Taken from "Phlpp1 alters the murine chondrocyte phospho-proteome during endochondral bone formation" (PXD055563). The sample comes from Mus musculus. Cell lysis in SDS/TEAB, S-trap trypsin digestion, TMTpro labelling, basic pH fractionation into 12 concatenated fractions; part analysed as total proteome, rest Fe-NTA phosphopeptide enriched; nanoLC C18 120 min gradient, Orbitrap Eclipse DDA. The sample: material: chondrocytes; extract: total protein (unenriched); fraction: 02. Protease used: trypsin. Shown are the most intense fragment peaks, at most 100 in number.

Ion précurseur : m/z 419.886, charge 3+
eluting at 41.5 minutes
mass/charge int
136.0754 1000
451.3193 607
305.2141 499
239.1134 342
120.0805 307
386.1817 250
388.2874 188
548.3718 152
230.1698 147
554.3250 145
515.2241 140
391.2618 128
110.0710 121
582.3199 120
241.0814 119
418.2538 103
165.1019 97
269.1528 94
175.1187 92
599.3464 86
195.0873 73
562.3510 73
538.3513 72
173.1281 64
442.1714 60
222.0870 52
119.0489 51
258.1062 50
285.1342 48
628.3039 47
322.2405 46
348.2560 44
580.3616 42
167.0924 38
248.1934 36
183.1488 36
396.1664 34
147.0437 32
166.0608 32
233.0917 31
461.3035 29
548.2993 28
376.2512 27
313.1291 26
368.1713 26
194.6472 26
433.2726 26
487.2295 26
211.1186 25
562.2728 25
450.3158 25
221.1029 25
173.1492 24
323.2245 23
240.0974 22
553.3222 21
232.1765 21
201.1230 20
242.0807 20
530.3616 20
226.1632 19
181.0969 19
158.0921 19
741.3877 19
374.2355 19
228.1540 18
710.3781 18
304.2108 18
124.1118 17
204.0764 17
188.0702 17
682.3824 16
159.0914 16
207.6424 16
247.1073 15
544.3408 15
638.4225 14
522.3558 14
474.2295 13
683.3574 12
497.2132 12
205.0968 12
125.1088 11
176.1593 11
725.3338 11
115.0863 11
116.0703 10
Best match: THFEYEK(tmtpro)
Confidence: 95%
Modified residues: a TMTpro tag on K7
Formula: C52[13C]7H85N11[15N]2O17
Matched intensity: 54%
Bond coverage: 5 of 6
Organism: Mus musculus
Order not shown by the fragments: T1-H2
Annotation: 110.0710 is H immonium; 120.0805 is F immonium; 136.0754 is Y immonium; 211.1186 is a2; 221.1029 is b2-H2O; 226.1632 is y1++; 239.1134 is b2; 285.1342 is int. HF; 305.2141 is cleaved tag; 368.1713 is b3-H2O; 386.1817 is b3; 451.3193 is y1; 487.2295 is a4; 497.2132 is b4-H2O; 515.2241 is b4; 562.3510 is y2-H2O; 580.3616 is y2